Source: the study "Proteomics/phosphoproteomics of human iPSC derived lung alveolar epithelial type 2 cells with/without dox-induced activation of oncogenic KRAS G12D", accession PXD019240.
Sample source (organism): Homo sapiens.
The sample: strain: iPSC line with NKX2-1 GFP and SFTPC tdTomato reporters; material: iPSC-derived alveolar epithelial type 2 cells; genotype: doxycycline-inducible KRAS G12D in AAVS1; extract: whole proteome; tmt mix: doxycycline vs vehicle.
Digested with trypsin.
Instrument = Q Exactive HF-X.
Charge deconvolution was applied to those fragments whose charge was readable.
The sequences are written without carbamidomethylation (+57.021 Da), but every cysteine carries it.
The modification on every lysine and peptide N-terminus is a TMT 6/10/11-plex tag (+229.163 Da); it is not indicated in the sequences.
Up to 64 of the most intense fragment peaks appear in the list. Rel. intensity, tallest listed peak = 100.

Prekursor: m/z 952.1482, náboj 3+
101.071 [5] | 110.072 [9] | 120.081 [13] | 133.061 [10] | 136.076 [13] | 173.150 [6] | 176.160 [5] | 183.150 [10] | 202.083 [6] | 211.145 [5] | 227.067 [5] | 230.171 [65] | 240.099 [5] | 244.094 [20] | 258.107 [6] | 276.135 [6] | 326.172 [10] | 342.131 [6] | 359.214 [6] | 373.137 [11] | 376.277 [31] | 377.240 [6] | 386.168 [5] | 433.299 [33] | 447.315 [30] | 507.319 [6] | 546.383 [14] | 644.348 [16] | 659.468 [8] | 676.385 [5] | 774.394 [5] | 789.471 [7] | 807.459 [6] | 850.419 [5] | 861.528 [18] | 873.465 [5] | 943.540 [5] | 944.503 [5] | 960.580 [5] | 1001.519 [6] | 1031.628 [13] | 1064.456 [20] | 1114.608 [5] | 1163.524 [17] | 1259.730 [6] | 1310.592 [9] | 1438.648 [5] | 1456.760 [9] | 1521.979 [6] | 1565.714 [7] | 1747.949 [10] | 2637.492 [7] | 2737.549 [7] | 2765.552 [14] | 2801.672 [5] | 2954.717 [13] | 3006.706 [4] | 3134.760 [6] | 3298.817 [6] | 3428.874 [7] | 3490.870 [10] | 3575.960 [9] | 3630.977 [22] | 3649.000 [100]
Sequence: TCQENSDVFQQEQGISDLLGK
Confidence: 99%
Modified residues: only the fixed ones
Theoretical neutral mass: 2853.4220 Da
Precursor error: +0.3 ppm
Cleavages seen: 10 of 20
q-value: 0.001
Protein match: MAX gene-associated protein (MGA, Q8IWI9)
Location: 2207-2227
Measured neutral mass: 2853.423 Da
Stretches of unproven order: T1-D7, Q11-Q13, G14-I15, S16-D17
Assigned peaks: immonium Q at 101.071; immonium F at 120.081; intact tag at 230.171; y_1 at 376.277; int. QQE at 386.168; y_2 at 433.299; y_8-H2O++ at 507.319; y_3 at 546.383; y_4 at 659.468; y_6 at 861.528; y_15-H2O++ at 944.503; y_8 at 1031.628; b_7 at 1064.456; b_8 at 1163.524; b_9 at 1310.592; b_10 at 1438.648